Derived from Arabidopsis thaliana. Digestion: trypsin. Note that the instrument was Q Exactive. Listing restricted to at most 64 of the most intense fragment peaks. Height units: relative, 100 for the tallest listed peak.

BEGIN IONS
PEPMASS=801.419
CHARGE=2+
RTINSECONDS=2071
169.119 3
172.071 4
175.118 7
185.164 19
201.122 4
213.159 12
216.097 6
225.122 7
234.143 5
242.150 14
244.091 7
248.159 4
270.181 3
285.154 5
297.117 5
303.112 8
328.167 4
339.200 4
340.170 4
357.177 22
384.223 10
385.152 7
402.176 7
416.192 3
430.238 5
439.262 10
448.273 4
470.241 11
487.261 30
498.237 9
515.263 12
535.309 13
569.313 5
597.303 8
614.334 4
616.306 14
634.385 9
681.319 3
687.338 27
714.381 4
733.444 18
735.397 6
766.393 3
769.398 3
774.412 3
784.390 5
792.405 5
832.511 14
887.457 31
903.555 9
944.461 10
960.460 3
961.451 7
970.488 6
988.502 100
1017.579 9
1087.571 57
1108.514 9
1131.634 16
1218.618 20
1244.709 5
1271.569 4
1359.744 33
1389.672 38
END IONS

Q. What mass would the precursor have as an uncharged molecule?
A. 1600.823 Da, calculated as (m/z − 1.00728) × 2.

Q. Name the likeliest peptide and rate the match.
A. {"VLGNMVTSLAEGPSAR": 0.99}

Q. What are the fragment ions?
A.
y1 175.12
y4 430.24
y5 487.26
y6 616.31
y7 687.34
y9 887.46
y10 988.50
y11 1087.57
y12 1218.62
y14 1389.67
b2 213.16
b3 270.18
b4 384.22
b5 515.26
b6 614.33
y10-H2O 970.49
b5-NH3 498.24
b6-NH3 597.30
a2 185.16
prec-H2O++ 792.41
internal GN 172.07
internal VT 201.12
internal LGN 285.15
internal GNM 303.11
internal GNMV 402.18
internal LGNM 416.19

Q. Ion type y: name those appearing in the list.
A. y1, y4, y5, y6, y7, y9, y10, y11, y12 and y14.